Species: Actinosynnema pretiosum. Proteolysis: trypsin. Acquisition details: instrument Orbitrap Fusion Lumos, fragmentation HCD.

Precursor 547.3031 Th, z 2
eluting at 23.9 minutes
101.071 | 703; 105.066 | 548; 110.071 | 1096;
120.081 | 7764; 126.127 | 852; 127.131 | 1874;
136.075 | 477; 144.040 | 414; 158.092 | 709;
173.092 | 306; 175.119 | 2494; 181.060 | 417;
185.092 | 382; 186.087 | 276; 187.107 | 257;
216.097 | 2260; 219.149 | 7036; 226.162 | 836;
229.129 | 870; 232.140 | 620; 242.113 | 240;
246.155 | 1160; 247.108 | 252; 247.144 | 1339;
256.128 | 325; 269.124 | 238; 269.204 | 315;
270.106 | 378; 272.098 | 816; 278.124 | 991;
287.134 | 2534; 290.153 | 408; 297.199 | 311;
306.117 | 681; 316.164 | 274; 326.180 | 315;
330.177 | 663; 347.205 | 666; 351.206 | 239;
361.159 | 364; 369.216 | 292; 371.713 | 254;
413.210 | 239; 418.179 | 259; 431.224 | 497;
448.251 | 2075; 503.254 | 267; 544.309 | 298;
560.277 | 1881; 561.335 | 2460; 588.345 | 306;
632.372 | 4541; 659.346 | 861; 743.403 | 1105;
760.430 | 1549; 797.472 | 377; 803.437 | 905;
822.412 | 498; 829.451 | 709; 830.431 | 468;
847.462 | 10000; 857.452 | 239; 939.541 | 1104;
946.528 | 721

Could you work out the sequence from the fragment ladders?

The precursor at m/z 547.3031, charge 2+, has a neutral mass of 1092.592 Da.

In the y series, reading runs from the C-terminus and begins at water plus a proton (19.018):
y1 175.119: +156.101 = R
y2 246.155: +71.036 = A
y3 347.205: +101.050 = T
y4 448.251: +101.046 = T
y5 561.335: +113.084 = L/I
y6 632.372: +71.037 = A
y7 760.430: +128.058 = Q
y8 847.462: +87.032 = S
y9 946.528: +99.066 = V
Remainder from the last y ion to MH+: 147.07 = F

The peptide that matches is FVSQALTTAR, with a calculated mass of 1092.593 Da. Note that the steps do not separate L from I.

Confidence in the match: almost certain
Fragment assignments: 101.07 imm. Q, 120.08 imm. F, 158.09 y1-NH3, 173.09 internal TA, 175.12 y1, 187.11 internal VS, 216.10 internal SQ, 219.15 a2, 246.16 y2, 247.14 b2, 269.12 internal SQA-H2O, 287.13 internal SQA, 316.16 b3-H2O, 330.18 y3-NH3, 347.21 y3, 371.71 y7-H2O²⁺, 431.22 y4-NH3, 448.25 y4, 544.31 y5-NH3, 561.34 y5, 632.37 y6, 743.40 y7-NH3, 760.43 y7, 829.45 y8-H2O, 830.43 b8-H2O, 847.46 y8, 946.53 y9